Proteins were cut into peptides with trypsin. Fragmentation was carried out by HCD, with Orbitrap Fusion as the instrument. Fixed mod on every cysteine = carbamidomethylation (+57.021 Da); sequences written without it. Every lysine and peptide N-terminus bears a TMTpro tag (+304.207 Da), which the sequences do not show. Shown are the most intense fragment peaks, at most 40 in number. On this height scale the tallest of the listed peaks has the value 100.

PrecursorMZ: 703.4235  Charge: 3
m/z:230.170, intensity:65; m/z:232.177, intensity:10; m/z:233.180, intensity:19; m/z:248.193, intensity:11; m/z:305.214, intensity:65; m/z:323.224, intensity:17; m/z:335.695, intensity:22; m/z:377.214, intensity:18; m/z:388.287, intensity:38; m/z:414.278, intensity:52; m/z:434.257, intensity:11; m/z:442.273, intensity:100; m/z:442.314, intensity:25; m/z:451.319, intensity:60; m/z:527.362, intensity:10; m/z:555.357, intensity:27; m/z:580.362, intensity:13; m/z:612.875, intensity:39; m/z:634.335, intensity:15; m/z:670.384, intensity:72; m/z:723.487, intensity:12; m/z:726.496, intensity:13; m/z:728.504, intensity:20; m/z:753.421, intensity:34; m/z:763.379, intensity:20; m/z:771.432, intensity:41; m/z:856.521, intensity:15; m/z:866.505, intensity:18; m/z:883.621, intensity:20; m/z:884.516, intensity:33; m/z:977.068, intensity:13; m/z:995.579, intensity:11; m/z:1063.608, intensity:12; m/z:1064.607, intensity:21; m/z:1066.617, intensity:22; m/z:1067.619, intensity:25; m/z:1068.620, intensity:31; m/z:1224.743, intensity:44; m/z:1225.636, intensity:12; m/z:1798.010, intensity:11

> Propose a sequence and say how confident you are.
- HLDTIPEDKK (prob. 99%)

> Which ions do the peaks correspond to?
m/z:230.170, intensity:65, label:?; m/z:232.177, intensity:10, label:?; m/z:233.180, intensity:19, label:?; m/z:248.193, intensity:11, label:?; m/z:305.214, intensity:65, label:tag ion; m/z:323.224, intensity:17, label:?; m/z:335.695, intensity:22, label:b3^2; m/z:377.214, intensity:18, label:b4-H2O^2; m/z:388.287, intensity:38, label:?; m/z:414.278, intensity:52, label:a1; m/z:434.257, intensity:11, label:?; m/z:442.273, intensity:100, label:b1; m/z:442.314, intensity:25, label:y2^2; m/z:451.319, intensity:60, label:y1; m/z:527.362, intensity:10, label:a2; m/z:555.357, intensity:27, label:b2; m/z:580.362, intensity:13, label:?; m/z:612.875, intensity:39, label:y5^2; m/z:634.335, intensity:15, label:?; m/z:670.384, intensity:72, label:b3; m/z:723.487, intensity:12, label:?; m/z:726.496, intensity:13, label:?; m/z:728.504, intensity:20, label:?; m/z:753.421, intensity:34, label:b4-H2O; m/z:763.379, intensity:20, label:?; m/z:771.432, intensity:41, label:b4; m/z:856.521, intensity:15, label:a5; m/z:866.505, intensity:18, label:b5-H2O; m/z:883.621, intensity:20, label:y2; m/z:884.516, intensity:33, label:b5; m/z:977.068, intensity:13, label:?; m/z:995.579, intensity:11, label:?; m/z:1063.608, intensity:12, label:?; m/z:1064.607, intensity:21, label:?; m/z:1066.617, intensity:22, label:?; m/z:1067.619, intensity:25, label:?; m/z:1068.620, intensity:31, label:?; m/z:1224.743, intensity:44, label:y5; m/z:1225.636, intensity:12, label:b8; m/z:1798.010, intensity:11, label:?

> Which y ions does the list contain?
y1, y2 and y5.

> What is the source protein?
Cyclin-dependent kinase 14 (Cdk14, A0A8I6A7V5), residues 69 to 78.